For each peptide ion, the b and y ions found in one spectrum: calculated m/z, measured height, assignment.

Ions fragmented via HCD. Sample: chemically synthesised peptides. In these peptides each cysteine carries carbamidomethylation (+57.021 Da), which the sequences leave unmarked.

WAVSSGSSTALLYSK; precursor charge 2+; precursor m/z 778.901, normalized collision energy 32
147.113 (5%) "y1"
234.145 (16%) "y2"
258.124 (100%) "b2"
357.192 (12%) "b3"
397.208 (20%) "y3"
444.224 (2%) "b4"
510.292 (21%) "y4"
623.376 (12%) "y5"
694.413 (7%) "y6"
795.461 (6%) "y7"
882.493 (7%) "y8"
969.525 (8%) "y9"
1026.547 (19%) "y10"
1113.579 (20%) "y11"
1200.611 (46%) "y12"
1299.679 (25%) "y13"
1370.716 (9%) "y14"

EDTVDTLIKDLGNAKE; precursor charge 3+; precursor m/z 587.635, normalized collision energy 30
148.060 (12%) "y1"
245.077 (10%) "b2"
276.155 (12%) "y2"
346.124 (3%) "b3"
347.193 (4%) "y3"
437.735 (13%) "y8^2"
461.235 (4%) "y4"
494.277 (9%) "y9^2"
518.257 (19%) "y5"
550.819 (8%) "y10^2"
601.343 (28%) "y11^2"
631.341 (9%) "y6"
658.856 (100%) "y12^2"
708.391 (27%) "y13^2"
746.368 (14%) "y7"
758.914 (23%) "y14^2"
816.428 (7%) "y15^2"
874.463 (14%) "y8"
987.547 (8%) "y9"
1100.631 (2%) "y10"
1316.706 (1%) "y12"

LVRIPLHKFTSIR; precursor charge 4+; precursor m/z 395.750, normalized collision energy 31
175.119 (38%) "y1"
185.134 (10%) "b3^2"
213.160 (4%) "b2"
238.645 (1%) "y4^2"
241.676 (8%) "b4^2"
251.154 (11%) "y6^3"
288.203 (19%) "y2"
290.202 (27%) "b5^2"
296.840 (3%) "y7^3"
366.885 (4%) "y9^3"
369.261 (51%) "b3"
375.235 (49%) "y3"
376.227 (26%) "y6^2"
415.274 (3%) "b7^2"
444.756 (76%) "y7^2"
456.614 (22%) "y11^3"
476.283 (49%) "y4"
479.321 (10%) "b8^2"
482.345 (54%) "b4"
489.637 (92%) "y12^3"
501.298 (12%) "y8^2"
549.825 (20%) "y9^2"
552.856 (6%) "b9^2"
579.398 (28%) "b5"
623.351 (100%) "y5"
646.896 (1%) "b11^2"
692.482 (10%) "b6"
751.446 (49%) "y6"
829.541 (3%) "b7"
888.505 (6%) "y7"

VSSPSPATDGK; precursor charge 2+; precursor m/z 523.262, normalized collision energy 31
147.113 (15%) "y1"
187.108 (29%) "b2"
204.134 (29%) "y2"
294.653 (12%) "y6^2"
319.161 (6%) "y3"
338.169 (8%) "y7^2"
386.695 (74%) "y8^2"
420.209 (10%) "y4"
430.211 (49%) "y9^2"
491.246 (9%) "y5"
588.299 (100%) "y6"
675.331 (37%) "y7"
772.384 (97%) "y8"
842.389 (3%) "b9"
859.416 (52%) "y9"
946.448 (49%) "y10"

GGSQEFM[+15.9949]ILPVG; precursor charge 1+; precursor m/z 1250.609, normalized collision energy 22
606.252 (1%) "b6"
645.364 (2%) "y6"
753.287 (5%) "b7"
792.432 (1%) "y7"
866.371 (26%) "b8"
979.455 (100%) "b9"
1076.508 (2%) "b10"
1175.577 (18%) "b11"

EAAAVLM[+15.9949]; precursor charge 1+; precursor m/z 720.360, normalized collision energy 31
166.053 (45%) "y1"
201.087 (8%) "b2"
272.124 (34%) "b3"
279.137 (100%) "y2"
343.161 (74%) "b4"
378.206 (16%) "y3"
442.230 (40%) "b5"
449.243 (10%) "y4"
555.314 (5%) "b6"

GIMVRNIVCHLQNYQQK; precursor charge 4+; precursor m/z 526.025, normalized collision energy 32
147.113 (9%) "y1"
171.113 (11%) "b2"
275.171 (4%) "y2"
461.243 (1%) "y7^2"
529.773 (7%) "y8^2"
566.293 (3%) "y4"
567.627 (4%) "y13^3"
600.649 (17%) "y14^3"
609.788 (6%) "y9^2"
644.329 (100%) "y15^3"
647.350 (5%) "b11^2"
659.322 (5%) "y10^2"
671.366 (3%) "b6"
680.336 (7%) "y5"
715.864 (3%) "y11^2"
808.395 (11%) "y6"
921.479 (9%) "y7"
1058.538 (3%) "y8"

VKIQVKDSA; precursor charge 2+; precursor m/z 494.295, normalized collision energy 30
177.087 (12%) "y2"
228.171 (65%) "b2"
292.114 (4%) "y3"
341.255 (19%) "b3"
380.714 (4%) "y7^2"
406.255 (7%) "b7^2"
420.209 (35%) "y4"
444.761 (87%) "y8^2"
449.771 (10%) "b8^2"
469.313 (11%) "b4"
519.277 (37%) "y5"
568.382 (6%) "b5"
647.336 (35%) "y6"
696.477 (4%) "b6"
760.420 (100%) "y7"
811.504 (4%) "b7"
888.515 (6%) "y8"
898.536 (1%) "b8"

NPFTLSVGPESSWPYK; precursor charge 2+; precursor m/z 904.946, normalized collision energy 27
147.113 (4%) "y1"
212.103 (13%) "b2"
310.176 (4%) "y2"
359.171 (24%) "b3"
407.229 (46%) "y3"
460.219 (23%) "b4"
573.303 (10%) "b5"
593.308 (8%) "y4"
660.335 (12%) "b6"
680.340 (3%) "y5"
759.404 (4%) "b7"
767.372 (6%) "y6"
799.398 (3%) "y14^2"
816.425 (5%) "b8"
847.925 (7%) "y15^2"
993.468 (31%) "y8"
1050.489 (100%) "y9"
1149.557 (29%) "y10"
1236.589 (56%) "y11"
1349.674 (24%) "y12"
1450.721 (24%) "y13"
1597.790 (6%) "y14"

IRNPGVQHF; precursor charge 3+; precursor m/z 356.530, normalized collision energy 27
166.086 (6%) "y1"
241.148 (4%) "b4^2"
269.658 (11%) "b5^2"
270.192 (13%) "b2"
303.145 (63%) "y2"
342.677 (24%) "y6^2"
384.235 (100%) "b3"
431.204 (10%) "y3"
477.749 (13%) "y8^2"
530.272 (21%) "y4"
538.310 (48%) "b5"
587.294 (34%) "y5"
684.346 (4%) "y6"

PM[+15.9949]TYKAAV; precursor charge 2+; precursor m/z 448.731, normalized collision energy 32
118.086 (59%) "y1"
189.123 (71%) "y2"
245.095 (100%) "b2"
260.160 (5%) "y3"
319.154 (10%) "b5^2"
346.143 (26%) "b3"
354.673 (59%) "b6^2"
388.255 (47%) "y4"
390.191 (60%) "b7^2"
509.206 (34%) "b4"
551.319 (29%) "y5"
637.301 (26%) "b5"
652.366 (51%) "y6"
708.339 (17%) "b6"
779.376 (10%) "b7"
799.402 (33%) "y7"

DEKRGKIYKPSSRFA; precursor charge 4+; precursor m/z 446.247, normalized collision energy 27
332.674 (100%) "y6^2"
373.549 (50%) "b9^3"
513.304 (100%) "y13^3"
559.819 (75%) "b9^2"
567.289 (50%) "y5"
664.341 (50%) "y6"